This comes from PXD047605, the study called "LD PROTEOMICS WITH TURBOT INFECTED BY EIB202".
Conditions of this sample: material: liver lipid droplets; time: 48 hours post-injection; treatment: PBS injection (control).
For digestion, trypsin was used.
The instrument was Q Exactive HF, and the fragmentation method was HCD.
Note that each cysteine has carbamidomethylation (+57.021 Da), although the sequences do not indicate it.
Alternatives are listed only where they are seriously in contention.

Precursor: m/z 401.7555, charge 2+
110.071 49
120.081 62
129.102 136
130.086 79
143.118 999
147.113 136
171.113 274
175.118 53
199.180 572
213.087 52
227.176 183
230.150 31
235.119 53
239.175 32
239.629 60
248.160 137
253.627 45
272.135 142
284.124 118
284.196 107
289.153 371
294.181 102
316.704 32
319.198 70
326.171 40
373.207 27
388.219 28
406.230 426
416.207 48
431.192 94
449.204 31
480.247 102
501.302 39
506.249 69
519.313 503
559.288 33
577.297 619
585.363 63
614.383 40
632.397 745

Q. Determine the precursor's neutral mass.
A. 801.496 Da, i.e. (m/z − 1.00728) × 2.

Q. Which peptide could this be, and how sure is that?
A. GLLLSATK
Chance of being right: 0.99

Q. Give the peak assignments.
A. 129.102: y1-H2O, 130.086: y1-NH3, 143.118: a2, 147.113: y1, 171.113: b2, 199.180: internal LL-CO, 227.176: internal LL, 230.150: y2-H2O, 248.160: y2, 284.196: b3, 316.704: y6^2, 319.198: y3, 373.207: internal LSAT, 388.219: y4-H2O, 406.230: y4, 501.302: y5-H2O, 519.313: y5, 614.383: y6-H2O, 632.397: y6

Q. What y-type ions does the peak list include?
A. y1, y2, y3, y4, y5 and y6.

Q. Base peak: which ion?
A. The peak at m/z 143.118 comes from a2, that is, the first 2 residues (GL), charge 1+, minus CO.

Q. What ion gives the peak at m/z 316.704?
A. m/z 316.704 is assigned as y6^2, that is, the last 6 residues (LLSATK), charge 2+.

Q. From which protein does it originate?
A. FYVE-type domain-containing protein (F2P81_009419, A0A6A4T1J3), residues 1491 to 1498 (other genes whose proteins hold it: 1).